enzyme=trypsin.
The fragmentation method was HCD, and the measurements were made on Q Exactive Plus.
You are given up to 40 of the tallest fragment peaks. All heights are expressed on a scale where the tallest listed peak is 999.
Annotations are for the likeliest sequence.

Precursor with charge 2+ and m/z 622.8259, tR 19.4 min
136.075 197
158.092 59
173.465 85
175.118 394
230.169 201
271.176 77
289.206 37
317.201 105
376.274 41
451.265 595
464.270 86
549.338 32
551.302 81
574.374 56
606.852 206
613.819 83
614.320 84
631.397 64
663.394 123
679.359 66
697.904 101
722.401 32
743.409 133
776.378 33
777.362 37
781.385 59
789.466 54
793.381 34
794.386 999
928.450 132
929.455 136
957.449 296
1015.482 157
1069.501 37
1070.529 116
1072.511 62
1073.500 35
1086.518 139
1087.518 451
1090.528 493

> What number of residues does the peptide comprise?
Residue count: 8.

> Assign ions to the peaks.
175.118 is y1 +R, 451.265 is y3 +YL, 781.385 is y6 +SQD, 928.450 is y7 +F, 317.201 is b1 +(+229.16)-S, 464.270 is b2 +F, 551.302 is b3 +S, 679.359 is b4 +Q, 794.386 is b5 +D, 957.449 is b6 +Y, 1070.529 is b7 +L, 158.092 is y1-NH3, 271.176 is y2-NH3, 776.378 is b5-H2O, 777.362 is b5-NH3, 289.206 is a1, 929.455 is a6, 613.819 is prec-H2O²⁺, 136.075 is Imm-Y, 230.169 is cleaved tag, 614.320 is prec-H2O²⁺ 13C

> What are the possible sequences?
(+229.16)-SFSQDYLR, 99%

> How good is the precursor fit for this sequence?
m/z (calc) = 622.8273; error = -2.2 ppm.

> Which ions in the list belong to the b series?
b1, b2, b3, b4, b5, b6 and b7.